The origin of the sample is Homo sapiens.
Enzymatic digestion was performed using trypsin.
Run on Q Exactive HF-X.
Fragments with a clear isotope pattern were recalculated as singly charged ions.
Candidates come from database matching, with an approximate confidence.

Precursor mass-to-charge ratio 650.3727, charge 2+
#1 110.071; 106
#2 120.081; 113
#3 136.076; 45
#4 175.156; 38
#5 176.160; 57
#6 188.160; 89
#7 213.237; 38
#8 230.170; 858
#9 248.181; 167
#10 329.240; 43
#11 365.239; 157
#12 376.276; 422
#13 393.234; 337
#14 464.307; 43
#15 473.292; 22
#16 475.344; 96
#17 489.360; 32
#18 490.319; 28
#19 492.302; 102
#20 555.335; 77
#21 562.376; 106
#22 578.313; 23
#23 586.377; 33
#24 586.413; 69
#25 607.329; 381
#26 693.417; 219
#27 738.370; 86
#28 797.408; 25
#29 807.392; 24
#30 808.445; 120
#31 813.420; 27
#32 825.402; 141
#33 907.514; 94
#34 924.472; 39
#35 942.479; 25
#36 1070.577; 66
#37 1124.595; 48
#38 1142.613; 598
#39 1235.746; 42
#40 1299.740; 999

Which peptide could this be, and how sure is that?
(+229.16)-YVDMSVK(+229.16)
Conf.: firm

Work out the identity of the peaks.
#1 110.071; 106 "?"
#2 120.081; 113 "?"
#3 136.076; 45 "Imm-Y"
#4 175.156; 38 "?"
#5 176.160; 57 "?"
#6 188.160; 89 "?"
#7 213.237; 38 "?"
#8 230.170; 858 "whole tag"
#9 248.181; 167 "?"
#10 329.240; 43 "?"
#11 365.239; 157 "a1"
#12 376.276; 422 "y1"
#13 393.234; 337 "b1"
#14 464.307; 43 "a2"
#15 473.292; 22 "?"
#16 475.344; 96 "y2"
#17 489.360; 32 "?"
#18 490.319; 28 "?"
#19 492.302; 102 "b2"
#20 555.335; 77 "?"
#21 562.376; 106 "y3"
#22 578.313; 23 "?"
#23 586.377; 33 "?"
#24 586.413; 69 "?"
#25 607.329; 381 "b3"
#26 693.417; 219 "y4"
#27 738.370; 86 "b4"
#28 797.408; 25 "a5"
#29 807.392; 24 "b5-H2O"
#30 808.445; 120 "y5"
#31 813.420; 27 "?"
#32 825.402; 141 "b5"
#33 907.514; 94 "y6"
#34 924.472; 39 "b6"
#35 942.479; 25 "?"
#36 1070.577; 66 "?"
#37 1124.595; 48 "?"
#38 1142.613; 598 "?"
#39 1235.746; 42 "?"
#40 1299.740; 999 "prec"

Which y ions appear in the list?
y1, y2, y3, y4, y5 and y6.

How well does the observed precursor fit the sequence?
Compared with the calculated m/z (650.3728), the error amounts to -0.1 ppm.